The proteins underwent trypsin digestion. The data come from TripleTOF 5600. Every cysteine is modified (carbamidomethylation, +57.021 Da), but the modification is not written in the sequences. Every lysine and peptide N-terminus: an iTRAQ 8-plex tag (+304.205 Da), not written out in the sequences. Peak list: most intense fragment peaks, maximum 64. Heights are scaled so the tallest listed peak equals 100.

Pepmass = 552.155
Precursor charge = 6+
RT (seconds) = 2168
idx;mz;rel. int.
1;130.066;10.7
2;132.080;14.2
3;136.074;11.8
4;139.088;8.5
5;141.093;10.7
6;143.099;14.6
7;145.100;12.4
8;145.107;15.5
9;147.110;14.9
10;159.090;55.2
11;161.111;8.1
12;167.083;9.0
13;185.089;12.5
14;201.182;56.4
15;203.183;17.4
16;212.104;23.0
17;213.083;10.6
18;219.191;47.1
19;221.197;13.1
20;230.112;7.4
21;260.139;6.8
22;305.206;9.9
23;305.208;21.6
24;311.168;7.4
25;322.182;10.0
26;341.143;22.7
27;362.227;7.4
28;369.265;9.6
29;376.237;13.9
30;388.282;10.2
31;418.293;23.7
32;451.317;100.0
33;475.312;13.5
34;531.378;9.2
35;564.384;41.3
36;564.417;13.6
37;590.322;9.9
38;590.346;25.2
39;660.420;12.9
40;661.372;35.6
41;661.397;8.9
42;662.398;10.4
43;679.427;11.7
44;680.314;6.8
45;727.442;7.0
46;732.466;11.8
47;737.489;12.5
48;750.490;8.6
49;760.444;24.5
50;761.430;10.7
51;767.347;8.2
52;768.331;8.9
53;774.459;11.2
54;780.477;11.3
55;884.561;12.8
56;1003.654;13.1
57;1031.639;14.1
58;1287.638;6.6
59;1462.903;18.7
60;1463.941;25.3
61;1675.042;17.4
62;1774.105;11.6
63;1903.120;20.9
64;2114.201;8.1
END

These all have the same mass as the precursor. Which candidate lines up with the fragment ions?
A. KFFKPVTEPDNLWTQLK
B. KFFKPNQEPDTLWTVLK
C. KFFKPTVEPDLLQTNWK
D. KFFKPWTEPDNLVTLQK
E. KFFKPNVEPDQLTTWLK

The answer is KFFKPNVEPDQLTTWLK, option E. The matched b and y ions number 9 for A, 9 for B, 9 for C, 7 for D and 12 for E.

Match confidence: very high
Annotated peaks: 451.317 y1 | 159.090 imm(W) | 1463.941 b4 | 341.143 int. PDQ | 305.208 whole tag | 1903.120 b8 | 1675.042 b6 | 1031.639 b3 | 564.417 y2 | 1003.654 a3 | 884.561 b2 | 737.489 b1 | 732.466 b4++ | 1774.105 b7 | 662.398 parent^5 | 369.265 b1++ | 750.490 y3 | 311.168 int. PNV | 727.442 int. FFK
Further peaks fit a co-eluting peptide: AVDAVITDLK, charge 3, m/z 551.66; its peaks: 475.312 b2 | 590.346 b3 | 661.372 b4 | 679.427 y3 | 760.444 b5 | 780.477 y4